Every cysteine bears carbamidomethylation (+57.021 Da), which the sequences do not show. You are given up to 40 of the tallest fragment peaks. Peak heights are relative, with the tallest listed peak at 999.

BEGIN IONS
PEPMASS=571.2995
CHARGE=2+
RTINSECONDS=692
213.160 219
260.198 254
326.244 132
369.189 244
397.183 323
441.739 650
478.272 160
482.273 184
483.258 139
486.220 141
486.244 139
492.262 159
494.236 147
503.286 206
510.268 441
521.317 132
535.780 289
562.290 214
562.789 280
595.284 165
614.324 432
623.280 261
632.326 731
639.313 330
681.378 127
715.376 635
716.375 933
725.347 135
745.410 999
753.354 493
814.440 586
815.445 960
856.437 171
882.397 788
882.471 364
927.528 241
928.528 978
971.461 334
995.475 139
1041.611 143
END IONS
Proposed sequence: ASTHIENELK (99%)
Modifications: none
Formula: C48H80N14O18
Monoisotopic mass: 1140.5775 Da
Share of listed intensity explained: 52%
Bonds covered: 9 of 9
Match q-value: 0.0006
Peaks accounted for: 745.410 y6, 882.397 b8, 632.326 y5, 441.739 y7²⁺, 753.354 b7, 510.268 b5, 882.471 y7, 639.313 b6, 397.183 b4, 535.780 y9²⁺, 562.789 precursor-NH3²⁺, 260.198 y2, 369.189 a4, 562.290 precursor-H2O²⁺, 503.286 y4, 482.273 a5, 492.262 y8²⁺, 494.236 int HIEN, 486.220 int IENE, 483.258 y8-H2O²⁺, 995.475 b9
Probably co-isolated: VLIVTHQTTK (2+), giving 213.160 b2, 326.244 b3, 614.324 y5, 715.376 y6, 814.440 y7, 927.528 y8

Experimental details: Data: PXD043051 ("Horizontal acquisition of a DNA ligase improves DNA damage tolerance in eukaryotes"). The sample is from Adineta vaga. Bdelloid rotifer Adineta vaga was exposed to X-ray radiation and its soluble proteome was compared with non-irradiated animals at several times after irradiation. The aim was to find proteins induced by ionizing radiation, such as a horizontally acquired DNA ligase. Sample details: material: whole animal soluble protein extract. Protease for the digest: trypsin. The mass spectrometer used for acquisition was timsTOF Pro.